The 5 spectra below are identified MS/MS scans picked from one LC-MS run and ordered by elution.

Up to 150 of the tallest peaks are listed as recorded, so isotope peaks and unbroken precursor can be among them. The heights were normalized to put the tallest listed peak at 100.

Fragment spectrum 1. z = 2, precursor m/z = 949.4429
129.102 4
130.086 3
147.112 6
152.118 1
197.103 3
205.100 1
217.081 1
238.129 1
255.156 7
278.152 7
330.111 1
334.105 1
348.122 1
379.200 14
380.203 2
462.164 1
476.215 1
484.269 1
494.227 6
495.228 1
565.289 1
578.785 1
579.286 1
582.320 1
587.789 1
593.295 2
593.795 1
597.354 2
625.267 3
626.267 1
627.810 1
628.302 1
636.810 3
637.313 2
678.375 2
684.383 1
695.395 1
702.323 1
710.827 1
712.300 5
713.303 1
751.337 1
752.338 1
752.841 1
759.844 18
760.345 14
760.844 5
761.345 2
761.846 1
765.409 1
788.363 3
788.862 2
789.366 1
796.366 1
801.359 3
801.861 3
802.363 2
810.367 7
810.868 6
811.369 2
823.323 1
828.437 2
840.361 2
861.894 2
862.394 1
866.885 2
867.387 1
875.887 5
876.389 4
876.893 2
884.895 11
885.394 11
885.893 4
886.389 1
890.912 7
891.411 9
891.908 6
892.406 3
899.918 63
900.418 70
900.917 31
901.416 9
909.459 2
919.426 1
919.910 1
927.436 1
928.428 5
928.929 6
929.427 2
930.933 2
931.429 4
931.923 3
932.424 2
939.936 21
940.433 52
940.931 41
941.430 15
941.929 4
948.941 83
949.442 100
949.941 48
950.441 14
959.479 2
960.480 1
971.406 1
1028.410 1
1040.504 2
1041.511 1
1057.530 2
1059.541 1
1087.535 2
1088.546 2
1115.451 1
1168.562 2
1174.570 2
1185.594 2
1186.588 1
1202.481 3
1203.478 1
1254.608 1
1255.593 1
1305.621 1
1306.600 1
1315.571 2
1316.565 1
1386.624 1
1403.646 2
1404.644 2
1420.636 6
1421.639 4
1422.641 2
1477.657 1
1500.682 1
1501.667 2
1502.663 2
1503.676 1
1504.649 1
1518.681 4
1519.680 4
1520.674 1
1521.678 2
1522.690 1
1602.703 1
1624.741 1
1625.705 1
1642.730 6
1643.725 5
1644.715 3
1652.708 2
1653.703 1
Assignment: [+42.0106]-GRPMVISSGMQSMDTMK, 90%
Protein match: N-acetylneuraminate-9-phosphate synthase (NANS, Q9NR45); Protein positions: 150-166; Taxon: Homo sapiens; Residues whose order the peaks leave open: P3-V5
Identified fragments: 129.102 y1-H2O+; 130.086 y1-NH3+; 147.112 y1+; 217.081 int(DT); 238.129 b2-H2O+; 278.152 y2+; 330.111 int(MDT-H2O); 334.105 int(SMD); 348.122 int(MDT); 379.200 y3+; 380.203 y3+ M+1; 462.164 int(QSMD); 476.215 y4-H2O+; 484.269 int(RPMV); 494.227 y4+; 495.228 y4+ M+1; 565.289 b5-H2O+; 625.267 y5+; 626.267 y5+ M+1; 628.302 b12-H2O++; 678.375 b6-H2O+; 712.300 y6+; 713.303 y6+ M+1; 751.337 b14-H2O++; 765.409 b7-H2O+; 801.861 b15-H2O++; 802.363 b15-H2O++ M+1; 840.361 y7+; 890.912 y16-H2O++; 891.411 y16-NH3++; 891.908 y16-NH3++ M+1; 892.406 y16-NH3++ M+2; 899.918 y16++; 900.418 y16++ M+1; 900.917 y16++ M+2; 901.416 y16++ M+3; 909.459 b9-H2O+; 940.433 p-H2O++; 940.931 p-H2O++ M+1; 941.430 p-H2O++ M+2; 941.929 p-H2O++ M+3; 971.406 y8+; 1028.410 y9+; 1040.504 b10-H2O+; 1041.511 b10-H2O+ M+1; 1115.451 y10+; 1168.562 b11-H2O+; 1202.481 y11+; 1203.478 y11+ M+1; 1255.593 b12-H2O+; 1315.571 y12+; 1316.565 y12+ M+1; 1386.624 b13-H2O+; 1501.667 b14-H2O+; 1502.663 b14-H2O+ M+1; 1503.676 b14-H2O+ M+2; 1602.703 b15-H2O+; 1625.705 y15-NH3+; 1642.730 y15+; 1643.725 y15+ M+1; 1644.715 y15+ M+2

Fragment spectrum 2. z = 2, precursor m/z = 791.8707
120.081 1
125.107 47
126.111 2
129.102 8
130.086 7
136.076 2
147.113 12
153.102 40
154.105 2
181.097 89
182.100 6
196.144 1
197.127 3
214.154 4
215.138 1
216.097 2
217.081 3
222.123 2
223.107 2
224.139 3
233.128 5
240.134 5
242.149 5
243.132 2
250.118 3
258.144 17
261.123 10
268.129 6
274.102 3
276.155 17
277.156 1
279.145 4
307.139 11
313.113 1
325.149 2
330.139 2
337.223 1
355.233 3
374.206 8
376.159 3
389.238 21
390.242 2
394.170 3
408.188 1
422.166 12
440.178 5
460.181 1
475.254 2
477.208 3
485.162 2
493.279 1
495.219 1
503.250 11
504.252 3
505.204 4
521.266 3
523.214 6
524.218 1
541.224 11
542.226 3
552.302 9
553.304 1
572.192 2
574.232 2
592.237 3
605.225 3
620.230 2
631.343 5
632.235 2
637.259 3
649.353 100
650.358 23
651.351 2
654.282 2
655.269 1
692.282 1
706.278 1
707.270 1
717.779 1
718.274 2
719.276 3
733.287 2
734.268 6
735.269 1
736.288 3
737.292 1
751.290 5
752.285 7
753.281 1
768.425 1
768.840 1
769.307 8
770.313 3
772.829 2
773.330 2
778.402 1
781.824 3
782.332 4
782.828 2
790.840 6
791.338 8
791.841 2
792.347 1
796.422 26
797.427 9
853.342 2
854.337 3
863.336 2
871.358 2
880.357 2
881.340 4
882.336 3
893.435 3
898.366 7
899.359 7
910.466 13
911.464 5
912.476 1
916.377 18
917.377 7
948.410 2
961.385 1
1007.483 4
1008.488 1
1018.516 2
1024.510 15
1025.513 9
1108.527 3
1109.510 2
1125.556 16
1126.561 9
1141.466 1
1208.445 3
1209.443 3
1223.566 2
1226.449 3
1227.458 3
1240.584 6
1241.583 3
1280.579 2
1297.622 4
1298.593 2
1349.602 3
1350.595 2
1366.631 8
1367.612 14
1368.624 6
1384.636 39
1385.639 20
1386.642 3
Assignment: [+42.0106]-VGSGDTNNFPYLEK, 99%
Protein match: N-acetylneuraminate-9-phosphate synthase (NANS, Q9NR45); Protein positions: 132-145; Taxon: Homo sapiens; Residues whose order the peaks leave open: V1-G2, S3-G4
Identified fragments: 120.081 imm(F); 129.102 y1-H2O+; 130.086 y1-NH3+; 136.076 imm(Y); 147.113 y1+; 181.097 b2-H2O+; 182.100 b2-H2O+ M+1; 215.138 int(LE-CO); 216.097 int(TN); 217.081 int(DT); 233.128 int(PY-CO); 243.132 int(LE); 258.144 a3+; 261.123 int(PY); 268.129 b3-H2O+; 274.102 int(GDT); 276.155 y2+; 277.156 int(YL); 325.149 b4-H2O+; 330.139 int(TNN); 374.206 int(PYL); 376.159 int(NNF); 389.238 y3+; 390.242 y3+ M+1; 440.178 b5-H2O+; 477.208 int(TNNF); 503.250 int(PYLE); 504.252 int(PYLE) M+1; 541.224 b6-H2O+; 542.226 b6-H2O+ M+1; 552.302 y4+; 553.304 y4+ M+1; 631.343 y5-H2O+; 649.353 y5+; 650.358 y5+ M+1; 655.269 b7-H2O+; 769.307 b8-H2O+; 770.313 b8-H2O+ M+1; 796.422 y6+; 797.427 y6+ M+1; 893.435 y7-NH3+; 910.466 y7+; 911.464 y7+ M+1; 916.377 b9-H2O+; 917.377 b9-H2O+ M+1; 1007.483 y8-NH3+; 1008.488 y8-NH3+ M+1; 1024.510 y8+; 1025.513 y8+ M+1; 1108.527 y9-NH3+; 1125.556 y9+; 1126.561 y9+ M+1; 1223.566 y10-NH3+; 1240.584 y10+; 1241.583 y10+ M+1; 1280.579 y11-NH3+; 1366.631 y12-H2O+; 1367.612 y12-NH3+; 1368.624 y12-NH3+ M+1; 1384.636 y12+; 1385.639 y12+ M+1; 1386.642 y12+ M+2

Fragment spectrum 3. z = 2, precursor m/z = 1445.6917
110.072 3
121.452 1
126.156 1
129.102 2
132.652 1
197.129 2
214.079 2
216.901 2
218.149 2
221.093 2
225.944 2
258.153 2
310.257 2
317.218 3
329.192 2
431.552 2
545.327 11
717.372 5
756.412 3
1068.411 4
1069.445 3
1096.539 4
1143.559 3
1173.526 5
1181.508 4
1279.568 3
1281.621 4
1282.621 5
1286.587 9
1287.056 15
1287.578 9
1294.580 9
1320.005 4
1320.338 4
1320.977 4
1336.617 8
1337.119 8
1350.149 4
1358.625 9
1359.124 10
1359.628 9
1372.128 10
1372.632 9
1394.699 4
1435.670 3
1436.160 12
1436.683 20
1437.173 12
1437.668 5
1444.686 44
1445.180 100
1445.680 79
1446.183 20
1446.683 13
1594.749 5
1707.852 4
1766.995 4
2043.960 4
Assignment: WVGGQ[+0.9840]HPC[+57.0215]FIIAEIGQNHQGDLDVAK, 85%; or another sequence or form, 15%
Protein match: N-acetylneuraminate-9-phosphate synthase (NANS, Q9NR45); Protein positions: 12-37; Taxon: Homo sapiens; Residues whose order the peaks leave open: W1-I10, A12-E13, G15-Q16, N17-Q19, G20-D21, L22-D23, A25-K26
Identified fragments: 110.072 imm(H); 129.102 y1-H2O+; 218.149 y2+; 317.218 y3+; 545.327 y5+; 717.372 y7+; 1096.539 y10+; 1173.526 b21++; 1279.568 b11-NH3+; 1281.621 y12+; 1282.621 y12+ M+1; 1394.699 y13+; 1436.683 p-H2O++; 1437.173 p-H2O++ M+1; 1437.668 p-H2O++ M+2; 1594.749 y15+; 1707.852 y16+

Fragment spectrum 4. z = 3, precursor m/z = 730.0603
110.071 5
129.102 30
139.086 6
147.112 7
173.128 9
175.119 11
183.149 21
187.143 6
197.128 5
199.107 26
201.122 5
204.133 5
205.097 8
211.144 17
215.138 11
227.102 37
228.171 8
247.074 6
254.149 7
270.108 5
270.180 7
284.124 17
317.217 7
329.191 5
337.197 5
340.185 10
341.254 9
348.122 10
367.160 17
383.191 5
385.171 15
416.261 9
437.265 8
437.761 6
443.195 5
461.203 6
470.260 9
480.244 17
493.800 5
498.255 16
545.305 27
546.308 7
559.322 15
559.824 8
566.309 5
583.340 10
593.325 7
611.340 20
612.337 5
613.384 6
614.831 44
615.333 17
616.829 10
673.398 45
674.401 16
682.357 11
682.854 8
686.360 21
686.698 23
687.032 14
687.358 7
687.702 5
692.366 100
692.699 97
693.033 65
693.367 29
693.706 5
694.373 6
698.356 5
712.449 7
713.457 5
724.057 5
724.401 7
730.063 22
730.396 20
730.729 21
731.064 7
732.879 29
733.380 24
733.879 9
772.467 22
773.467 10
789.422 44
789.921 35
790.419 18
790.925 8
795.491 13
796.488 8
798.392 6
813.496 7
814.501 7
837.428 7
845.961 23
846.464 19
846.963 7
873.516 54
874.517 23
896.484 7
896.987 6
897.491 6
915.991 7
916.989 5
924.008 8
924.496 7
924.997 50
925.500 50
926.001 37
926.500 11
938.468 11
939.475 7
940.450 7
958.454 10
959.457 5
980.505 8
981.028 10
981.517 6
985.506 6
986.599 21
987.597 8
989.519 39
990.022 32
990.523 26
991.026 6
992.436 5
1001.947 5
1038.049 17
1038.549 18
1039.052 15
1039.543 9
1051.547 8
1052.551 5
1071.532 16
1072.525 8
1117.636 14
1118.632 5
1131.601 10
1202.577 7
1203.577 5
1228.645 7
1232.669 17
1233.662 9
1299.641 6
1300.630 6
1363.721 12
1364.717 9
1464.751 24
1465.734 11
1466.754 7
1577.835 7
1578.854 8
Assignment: IPEGTILTMDMLTVKVGEP[+15.9949]K, 99%
Protein match: N-acetylneuraminate-9-phosphate synthase (NANS, Q9NR45); Protein positions: 301-320; Taxon: Homo sapiens; Residues whose order the peaks leave open: V16-P19
Identified fragments: 129.102 y1-H2O+; 147.112 y1+; 173.128 int(TV-CO); 183.149 a2+; 187.143 int(TI-CO); 197.128 int(TI-H2O); 199.107 int(PE-CO); 201.122 int(TV); 211.144 b2+; 215.138 int(TI); 227.102 int(PE); 228.171 int(VK); 247.074 int(MD); 284.124 int(PEG); 337.197 y6++; 340.185 b3+; 348.122 int(TMD); 385.171 int(PEGT); 437.265 y8++; 470.260 a5+; 480.244 b5-H2O+; 493.800 y9++; 498.255 b5+; 545.305 y5+; 546.308 y5+ M+1; 559.322 y10++; 559.824 y10++ M+1; 593.325 b6-H2O+; 611.340 b6+; 616.829 y11++; 673.398 y6+; 674.401 y6+ M+1; 682.357 y12++; 682.854 y12++ M+1; 692.366 y19+++; 692.699 y19+++ M+1; 693.033 y19+++ M+2; 693.367 y19+++ M+3; 724.057 p-H2O+++; 730.063 p+++; 730.396 p+++ M+1; 730.729 p+++ M+2; 731.064 p+++ M+3; 732.879 y13++; 733.380 y13++ M+1; 733.879 y13++ M+2; 772.467 y7+; 773.467 y7+ M+1; 789.422 y14++; 789.921 y14++ M+1; 790.419 y14++ M+2; 790.925 y14++ M+3; 845.961 y15++; 846.464 y15++ M+1; 846.963 y15++ M+2; 873.516 y8+; 874.517 y8+ M+1; 896.484 y16++; 896.987 y16++ M+1; 897.491 y16++ M+2; 915.991 y17-H2O++; 924.997 y17++; 925.500 y17++ M+1; 926.001 y17++ M+2; 926.500 y17++ M+3; 980.505 y18-H2O++; 986.599 y9+; 987.597 y9+ M+1; 989.519 y18++; 990.022 y18++ M+1; 990.523 y18++ M+2; 991.026 y18++ M+3; 1038.049 y19++; 1038.549 y19++ M+1; 1039.052 y19++ M+2; 1071.532 b10+; 1117.636 y10+; 1118.632 y10+ M+1; 1202.577 b11+; 1203.577 b11+ M+1; 1232.669 y11+; 1233.662 y11+ M+1; 1363.721 y12+; 1364.717 y12+ M+1; 1464.751 y13+; 1577.835 y14+

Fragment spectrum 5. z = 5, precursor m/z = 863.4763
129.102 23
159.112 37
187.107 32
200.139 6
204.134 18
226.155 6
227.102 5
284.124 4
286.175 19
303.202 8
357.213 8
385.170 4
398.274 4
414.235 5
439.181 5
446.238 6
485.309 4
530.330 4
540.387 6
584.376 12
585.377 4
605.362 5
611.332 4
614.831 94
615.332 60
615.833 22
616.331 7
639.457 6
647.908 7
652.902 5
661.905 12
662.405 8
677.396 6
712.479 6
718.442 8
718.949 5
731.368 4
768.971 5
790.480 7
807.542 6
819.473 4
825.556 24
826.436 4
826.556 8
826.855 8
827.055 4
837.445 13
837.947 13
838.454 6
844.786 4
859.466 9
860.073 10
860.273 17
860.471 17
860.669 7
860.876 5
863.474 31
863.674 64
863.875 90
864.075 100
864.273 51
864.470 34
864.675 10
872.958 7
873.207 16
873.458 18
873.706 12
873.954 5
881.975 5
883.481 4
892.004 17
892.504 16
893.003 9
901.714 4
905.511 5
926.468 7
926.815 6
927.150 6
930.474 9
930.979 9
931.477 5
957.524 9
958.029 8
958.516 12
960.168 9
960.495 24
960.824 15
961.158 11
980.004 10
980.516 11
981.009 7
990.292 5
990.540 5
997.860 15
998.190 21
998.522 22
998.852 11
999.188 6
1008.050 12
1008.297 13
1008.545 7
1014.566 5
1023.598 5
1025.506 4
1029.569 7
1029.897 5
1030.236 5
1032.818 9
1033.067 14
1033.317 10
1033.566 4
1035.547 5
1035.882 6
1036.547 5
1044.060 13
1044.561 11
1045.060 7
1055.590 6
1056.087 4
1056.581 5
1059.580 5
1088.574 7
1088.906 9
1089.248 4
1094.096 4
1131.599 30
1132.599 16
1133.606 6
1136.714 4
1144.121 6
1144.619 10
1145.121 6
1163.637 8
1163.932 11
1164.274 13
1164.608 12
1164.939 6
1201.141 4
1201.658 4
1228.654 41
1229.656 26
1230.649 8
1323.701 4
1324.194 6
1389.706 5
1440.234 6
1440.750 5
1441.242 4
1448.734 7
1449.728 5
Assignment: SVVAKVKIPEGTILTMDMLTVKVGEPKGYPPEDIFNLVGK, 99%
Protein match: N-acetylneuraminate-9-phosphate synthase (NANS, Q9NR45); Protein positions: 294-333; Taxon: Homo sapiens; Residues whose order the peaks leave open: S1-V2, P9-T12, T20-V21, G24-E25, P26-K27, G28-Y29, P31-E32, N36-L37, G39-K40
Identified fragments: 129.102 y1-H2O+; 159.112 a2+; 187.107 b2+; 200.139 int(AK); 204.134 y2+; 226.155 int(PK); 227.102 int(PE); 284.124 int(PEG); 286.175 b3+; 303.202 y3+; 357.213 b4+; 385.170 int(PEGT); 398.274 y4-H2O+; 414.235 int(KVGE); 439.181 int(PPED); 446.238 int(PKGY); 485.309 b5+; 530.330 y5+; 584.376 b6+; 585.377 b6+ M+1; 605.362 b12++; 614.831 y11++; 615.332 y11++ M+1; 615.833 y11++ M+2; 616.331 y11++ M+3; 652.902 b13-H2O++; 661.905 b13++; 662.405 b13++ M+1; 677.396 y6+; 712.479 b7+; 718.442 b14++; 718.949 b14++ M+1; 768.971 b15++; 790.480 y7+; 807.542 b8-H2O+; 825.556 b8+; 826.556 b8+ M+1; 837.445 y15++; 837.947 y15++ M+1; 838.454 y15++ M+2; 860.073 p-NH3^5; 860.273 p-NH3^5 M+1; 860.471 p-NH3^5 M+2; 860.669 p-NH3^5 M+3; 863.474 p^5; 863.674 p^5 M+1; 863.875 p^5 M+2; 864.075 p^5 M+3; 883.481 b17-NH3++; 892.004 b17++; 892.504 b17++ M+1; 893.003 b17++ M+2; 905.511 y8+; 926.468 y25+++; 930.474 y17++; 930.979 y17++ M+1; 931.477 y17++ M+2; 957.524 b18++; 958.029 b18++ M+1; 960.168 y26+++; 960.495 y26+++ M+1; 960.824 y26+++ M+2; 961.158 y26+++ M+3; 980.004 y18++; 997.860 y27+++; 998.190 y27+++ M+1; 998.522 y27+++ M+2; 998.852 y27+++ M+3; 1035.547 y28+++; 1035.882 y28+++ M+1; 1044.060 y19++; 1044.561 y19++ M+1; 1045.060 y19++ M+2; 1055.590 b20-H2O++; 1056.087 b20-H2O++ M+1; 1056.581 b20-H2O++ M+2; 1131.599 y10+; 1132.599 y10+ M+1; 1133.606 y10+ M+2; 1144.121 y21++; 1144.619 y21++ M+1; 1145.121 y21++ M+2; 1228.654 y11+; 1229.656 y11+ M+1; 1230.649 y11+ M+2; 1323.701 y24++; 1324.194 y24++ M+1; 1448.734 y13+; 1449.728 y13+ M+1

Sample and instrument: organism=Homo sapiens. Protease used: trypsin. Acquired with HCD fragmentation.